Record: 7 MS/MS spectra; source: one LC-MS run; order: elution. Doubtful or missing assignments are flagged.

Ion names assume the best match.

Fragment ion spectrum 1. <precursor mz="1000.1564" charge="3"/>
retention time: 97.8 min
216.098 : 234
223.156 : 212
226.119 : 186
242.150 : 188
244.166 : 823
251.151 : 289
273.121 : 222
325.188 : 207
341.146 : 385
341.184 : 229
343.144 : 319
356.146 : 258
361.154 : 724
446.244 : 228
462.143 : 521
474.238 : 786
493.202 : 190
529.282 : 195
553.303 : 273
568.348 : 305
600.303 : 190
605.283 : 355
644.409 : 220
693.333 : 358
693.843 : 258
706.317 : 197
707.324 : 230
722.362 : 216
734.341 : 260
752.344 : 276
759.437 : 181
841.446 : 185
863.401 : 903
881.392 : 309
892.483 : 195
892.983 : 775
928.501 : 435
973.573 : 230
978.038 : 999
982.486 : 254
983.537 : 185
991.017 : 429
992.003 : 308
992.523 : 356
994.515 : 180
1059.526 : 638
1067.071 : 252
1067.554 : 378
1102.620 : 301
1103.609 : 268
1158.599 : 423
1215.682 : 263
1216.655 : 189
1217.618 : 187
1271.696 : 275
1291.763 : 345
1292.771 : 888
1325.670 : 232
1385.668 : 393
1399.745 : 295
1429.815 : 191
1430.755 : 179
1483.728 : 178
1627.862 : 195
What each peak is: 644.409 [y5], 759.437 [y6 +D], 973.573 [y8 +TL], 1102.620 [y9 +E], 1215.682 [y10 +I], 1067.071 [y17++]
Best hit: MSESDQWFEEKQQQIETLDQQLKK with an M+2 precursor
Confidence in the match: medium
Measured neutral mass: 2997.447 Da (M+2 peak)

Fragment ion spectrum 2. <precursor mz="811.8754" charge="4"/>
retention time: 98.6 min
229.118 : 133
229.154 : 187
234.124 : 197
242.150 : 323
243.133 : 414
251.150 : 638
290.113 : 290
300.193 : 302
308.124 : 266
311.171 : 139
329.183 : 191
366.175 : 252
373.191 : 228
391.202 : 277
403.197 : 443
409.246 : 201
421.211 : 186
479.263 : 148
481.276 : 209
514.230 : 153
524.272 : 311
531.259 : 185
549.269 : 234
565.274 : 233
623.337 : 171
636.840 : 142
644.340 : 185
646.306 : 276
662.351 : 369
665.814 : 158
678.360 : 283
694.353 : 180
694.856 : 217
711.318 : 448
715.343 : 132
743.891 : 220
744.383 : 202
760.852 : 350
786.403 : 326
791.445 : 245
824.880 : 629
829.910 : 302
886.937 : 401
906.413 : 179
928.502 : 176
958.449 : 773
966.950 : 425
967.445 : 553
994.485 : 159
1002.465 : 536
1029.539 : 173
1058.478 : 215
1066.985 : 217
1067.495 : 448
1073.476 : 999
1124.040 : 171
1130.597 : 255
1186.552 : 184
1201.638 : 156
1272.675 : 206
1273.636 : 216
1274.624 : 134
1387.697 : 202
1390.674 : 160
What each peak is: 409.246 [y3 +YVK], 524.272 [y4 +D], 623.337 [y5 +V], 786.403 [y6 +Y], 958.449 [y8 +GD], 1073.476 [y9 +D], 251.150 [b2 +LH], 366.175 [b3 +D], 479.263 [b4 +I], 711.318 [b12++], 760.852 [b13++ +V], 824.880 [b14++ +Q], 906.413 [b15++ +Y], 229.154 [y2-NH3]
Best hit: LHDIMENIHGTC[Carbamidomethyl]VQYGTSP[Oxidation]DGDYVDYVK with an M+2 precursor
Confidence in the match: fairly high
Mods: carbamidomethylation on C12 and oxidation on P19
Measured neutral mass: 3243.472 Da (M+2 peak)

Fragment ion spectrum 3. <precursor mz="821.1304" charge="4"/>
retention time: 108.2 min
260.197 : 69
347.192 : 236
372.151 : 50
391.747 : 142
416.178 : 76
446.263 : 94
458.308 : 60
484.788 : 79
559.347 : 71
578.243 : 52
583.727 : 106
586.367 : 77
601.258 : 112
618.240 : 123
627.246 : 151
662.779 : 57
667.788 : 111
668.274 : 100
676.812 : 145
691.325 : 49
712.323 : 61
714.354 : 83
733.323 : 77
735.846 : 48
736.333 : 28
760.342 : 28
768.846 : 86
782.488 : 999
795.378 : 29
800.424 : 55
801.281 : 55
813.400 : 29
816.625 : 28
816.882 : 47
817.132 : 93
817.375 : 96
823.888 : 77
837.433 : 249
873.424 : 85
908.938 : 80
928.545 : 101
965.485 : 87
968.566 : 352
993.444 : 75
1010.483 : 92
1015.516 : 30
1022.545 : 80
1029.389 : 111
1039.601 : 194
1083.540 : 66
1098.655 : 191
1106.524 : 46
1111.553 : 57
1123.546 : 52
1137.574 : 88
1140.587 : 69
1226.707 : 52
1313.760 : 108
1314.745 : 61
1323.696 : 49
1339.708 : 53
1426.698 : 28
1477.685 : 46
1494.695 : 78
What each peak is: 260.197 [y2 +IK], 837.433 [y6], 1022.545 [y8 +GK], 1137.574 [y9 +D], 1426.698 [y12 +GTM], 795.378 [y13++ +Y], 823.888 [y14++ +G], 873.424 [y15++ +V], 908.938 [y16++ +A], 965.485 [y17++ +L], 801.281 [b7], 1029.389 [b9 +LD], 583.727 [b10++ +H], 627.246 [b11++ +S], 733.323 [b13++ +VL], 768.846 [b14++ +A], 618.240 [b11-H2O++], 668.274 [b12-NH3++], 816.625 [p-H2O++++], 816.882 [p-NH3++++], 578.243 [internal PYWM], 691.325 [internal PYWMI], 817.132 [p-NH3++++ 13C], 817.375 [p-NH3++++ 13C2]
Best hit: C[Carbamidomethyl]GNKN[Ammonia-loss]EDLDHSVLAVGYGTMDGKPYWMIK
Confidence in the match: very low
Lower-ranked matches: C[Carbamidomethyl]GN[Ammonia-loss]KNEDLDHSVLAVGYGTMDGKPYWMIK, very low
Measured neutral mass: 3280.492 Da

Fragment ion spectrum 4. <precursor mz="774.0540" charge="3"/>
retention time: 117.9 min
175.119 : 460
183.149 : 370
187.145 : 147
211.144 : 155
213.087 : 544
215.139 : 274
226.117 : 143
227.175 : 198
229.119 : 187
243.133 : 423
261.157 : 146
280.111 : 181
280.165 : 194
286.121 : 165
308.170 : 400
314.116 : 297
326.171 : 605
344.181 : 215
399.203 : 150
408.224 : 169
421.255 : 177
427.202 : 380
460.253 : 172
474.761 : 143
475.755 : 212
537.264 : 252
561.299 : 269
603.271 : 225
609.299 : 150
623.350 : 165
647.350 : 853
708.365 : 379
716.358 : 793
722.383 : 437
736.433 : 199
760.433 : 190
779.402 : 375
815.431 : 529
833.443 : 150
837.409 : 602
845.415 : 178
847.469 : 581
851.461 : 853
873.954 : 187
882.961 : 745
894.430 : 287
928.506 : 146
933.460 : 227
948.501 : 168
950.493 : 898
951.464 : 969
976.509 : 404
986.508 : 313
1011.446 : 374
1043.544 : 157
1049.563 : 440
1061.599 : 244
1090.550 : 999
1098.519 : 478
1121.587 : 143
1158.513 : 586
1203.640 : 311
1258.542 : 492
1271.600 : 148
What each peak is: 261.157 [y2 +NK], 408.224 [y3 +F], 537.264 [y4 +E], 722.383 [y6 +GK], 837.409 [y7 +D], 950.493 [y8 +L], 475.755 [y8++], 1049.563 [y9 +V], 882.961 [y15++], 314.116 [b3 +C[Pyro-carbamidomethyl]GI], 427.202 [b4 +L], 1011.446 [b9], 1158.513 [b10 +F], 1271.600 [b11 +L], 647.350 [y5-H2O], 933.460 [y8-NH3], 873.954 [y15-H2O++], 286.121 [a3], 399.203 [a4], 716.358 [internal PDKDFL]
Best hit: C[Pyro-carbamidomethyl]GILEPDKDFLVLDGKEFNK
Confidence in the match: medium
Measured neutral mass: 2319.140 Da

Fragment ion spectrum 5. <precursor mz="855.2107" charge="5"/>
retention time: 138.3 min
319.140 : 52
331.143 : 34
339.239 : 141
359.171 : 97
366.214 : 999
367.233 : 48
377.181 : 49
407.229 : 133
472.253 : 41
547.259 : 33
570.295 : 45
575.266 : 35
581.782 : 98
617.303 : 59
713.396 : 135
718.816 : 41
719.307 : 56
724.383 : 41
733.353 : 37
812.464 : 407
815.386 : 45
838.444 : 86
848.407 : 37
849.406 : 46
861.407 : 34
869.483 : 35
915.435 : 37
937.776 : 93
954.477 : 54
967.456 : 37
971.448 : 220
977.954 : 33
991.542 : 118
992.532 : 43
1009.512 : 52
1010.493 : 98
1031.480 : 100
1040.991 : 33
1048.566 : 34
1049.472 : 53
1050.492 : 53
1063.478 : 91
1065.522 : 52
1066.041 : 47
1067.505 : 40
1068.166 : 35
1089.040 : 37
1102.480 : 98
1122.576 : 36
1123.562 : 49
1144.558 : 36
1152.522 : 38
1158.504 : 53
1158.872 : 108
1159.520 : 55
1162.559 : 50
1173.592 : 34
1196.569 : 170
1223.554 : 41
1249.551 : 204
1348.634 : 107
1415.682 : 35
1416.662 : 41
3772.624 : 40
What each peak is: 407.229 [y3 +PYK], 570.295 [y4 +Y], 971.448 [y8], 1102.480 [y9 +M], 1249.551 [y10 +F], 1348.634 [y11 +V], 1173.592 [y20++], 1067.505 [y28+++], 367.233 [b4], 848.407 [b16++], 1031.480 [y17-NH3++], 339.239 [a4]
Best hit: GPLVNGFLC[Carbamidomethyl]LATEAHDDDGLPHTLEHLVFMGSEQYPYK with an M+1 precursor
Confidence in the match: medium
Lower-ranked matches: GPLVN[Deamidated]GFLC[Carbamidomethyl]LATEAHDDDGLPHTLEHLVFMGSEQYPYK, very low
Measured neutral mass: 4271.017 Da (M+1 peak)

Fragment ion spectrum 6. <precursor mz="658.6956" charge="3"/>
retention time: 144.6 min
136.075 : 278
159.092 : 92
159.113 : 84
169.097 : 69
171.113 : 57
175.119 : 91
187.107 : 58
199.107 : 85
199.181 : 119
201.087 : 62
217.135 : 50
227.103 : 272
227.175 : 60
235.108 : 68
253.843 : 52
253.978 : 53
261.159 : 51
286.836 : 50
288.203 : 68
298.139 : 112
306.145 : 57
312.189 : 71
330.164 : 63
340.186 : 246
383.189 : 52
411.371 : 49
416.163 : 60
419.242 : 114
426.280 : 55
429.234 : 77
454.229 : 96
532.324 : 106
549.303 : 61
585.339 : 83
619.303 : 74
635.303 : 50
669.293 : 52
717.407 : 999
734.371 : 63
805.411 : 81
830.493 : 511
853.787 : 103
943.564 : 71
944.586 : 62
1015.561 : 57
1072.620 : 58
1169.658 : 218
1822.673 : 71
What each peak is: 175.119 [y1 +R], 288.203 [y2 +L], 419.242 [y3 +M], 532.324 [y4 +I], 717.407 [y6 +GQ], 830.493 [y7 +L], 943.564 [y8 +I], 1072.620 [y9 +E], 1169.658 [y10 +P], 585.339 [y10++], 187.107 [b2 +VS], 429.234 [b4 +EL], 734.371 [b7 +AAY], 805.411 [b8 +A], 169.097 [b2-H2O], 298.139 [b3-H2O], 159.113 [a2], 171.113 [internal LG], 199.107 [internal PE-CO], 199.181 [internal IL-CO], 227.103 [internal PE], 227.175 [internal IL], 235.108 [internal AY], 306.145 [internal AAY], 330.164 [internal SEL], 340.186 [internal PEI], 136.075 [imm(Y)]
Best hit: VSELAAYAPEILGQIMLR
Confidence in the match: high
Mods: none
Measured neutral mass: 1973.065 Da

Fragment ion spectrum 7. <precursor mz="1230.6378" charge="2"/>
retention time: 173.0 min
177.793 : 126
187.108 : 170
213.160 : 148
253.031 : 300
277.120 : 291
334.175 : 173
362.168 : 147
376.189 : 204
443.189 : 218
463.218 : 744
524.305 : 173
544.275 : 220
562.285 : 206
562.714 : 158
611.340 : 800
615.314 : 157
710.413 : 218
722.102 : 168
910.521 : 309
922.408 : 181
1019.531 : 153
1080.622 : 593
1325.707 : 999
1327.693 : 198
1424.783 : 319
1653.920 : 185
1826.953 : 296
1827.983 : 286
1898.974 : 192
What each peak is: 524.305 [y4], 611.340 [y5 +S], 710.413 [y6 +V], 910.521 [y8 +SI], 1080.622 [y10 +GI], 1325.707 [y12 +NM], 1424.783 [y13 +V], 1826.953 [y17], 187.108 [b2 +SV], 334.175 [b3 +F], 463.218 [b4 +E], 562.285 [b5 +V], 922.408 [b9], 544.275 [b5-H2O], 615.314 [b6-H2O], 213.160 [internal LV], 277.120 [internal FE]
Best hit: SVFEVASSDLVNMGISIVSYTIK with an M+1 precursor
Confidence in the match: high
Mods: none
Measured neutral mass: 2459.261 Da (M+1 peak)

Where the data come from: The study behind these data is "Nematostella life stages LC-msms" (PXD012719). Source organism: Nematostella vectensis. Proteins were proteolysed with trypsin. The mass spectrometer used was Q Exactive, with HCD as the fragmentation method.